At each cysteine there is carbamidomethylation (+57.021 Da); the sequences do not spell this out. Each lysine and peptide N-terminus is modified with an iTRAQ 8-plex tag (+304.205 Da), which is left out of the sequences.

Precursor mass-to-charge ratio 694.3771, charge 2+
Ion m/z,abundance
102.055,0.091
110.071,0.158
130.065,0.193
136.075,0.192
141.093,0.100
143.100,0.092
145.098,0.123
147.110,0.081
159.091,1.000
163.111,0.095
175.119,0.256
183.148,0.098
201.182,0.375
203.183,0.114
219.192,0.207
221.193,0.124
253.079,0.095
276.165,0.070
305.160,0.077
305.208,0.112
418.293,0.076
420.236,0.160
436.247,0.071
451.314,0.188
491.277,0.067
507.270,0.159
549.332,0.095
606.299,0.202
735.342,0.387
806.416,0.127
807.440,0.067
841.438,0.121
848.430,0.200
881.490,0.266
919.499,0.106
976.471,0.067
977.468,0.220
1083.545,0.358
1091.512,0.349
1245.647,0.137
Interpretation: SDGELLFFR (high, 90%)
Chemical formula: C57[13C]7H98N15[15N]O18
Monoisotopic mass: 1386.7450 Da
Cleavages seen: 4 of 8
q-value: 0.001
Stretches of unproven order: S1-D2, G3-L5
Peak labels: 102.055 (imm E) | 175.119 (y1) | 305.160 (y2-17) | 507.270 (b2) | 806.416 (b5) | 807.440 (y6-17) | 881.490 (y7) | 919.499 (b6)

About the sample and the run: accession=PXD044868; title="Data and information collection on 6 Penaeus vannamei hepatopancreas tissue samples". Sample source (organism): Penaeus vannamei. Conditions of this sample: material: hepatopancreas; treatment: white spot syndrome virus infection; time: 12 h post infection. Digest: trypsin. Note that the instrument was Q Exactive HF.